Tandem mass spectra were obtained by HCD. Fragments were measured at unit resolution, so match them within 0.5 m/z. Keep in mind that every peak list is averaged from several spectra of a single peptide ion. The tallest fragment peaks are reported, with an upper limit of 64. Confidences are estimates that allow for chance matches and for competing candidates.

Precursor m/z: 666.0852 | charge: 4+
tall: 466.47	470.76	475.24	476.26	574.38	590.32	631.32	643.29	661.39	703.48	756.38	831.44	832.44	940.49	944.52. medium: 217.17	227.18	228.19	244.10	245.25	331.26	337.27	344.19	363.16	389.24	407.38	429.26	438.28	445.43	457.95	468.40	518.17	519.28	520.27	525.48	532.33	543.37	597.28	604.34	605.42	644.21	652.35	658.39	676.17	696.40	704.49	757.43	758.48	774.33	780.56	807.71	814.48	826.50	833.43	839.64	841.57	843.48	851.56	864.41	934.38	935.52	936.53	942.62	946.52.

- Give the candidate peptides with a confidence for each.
  E[Glu->pyro-Glu]NYEIM[Oxidation]TPESIGLNQIQLNLTSR
Probability: 99%
Other possibilities: none close

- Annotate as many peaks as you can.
  831.44 (y7), 832.44 (y7 isotope), 703.48 (y6), 631.32 (b5), 590.32 (y5), 476.26 (y4), 944.52 (y8), 363.16 (y3), 843.48 (y15++), 518.17 (b4), 244.10 (y2-H2O), 942.62 (y17++), 704.49 (y6 isotope)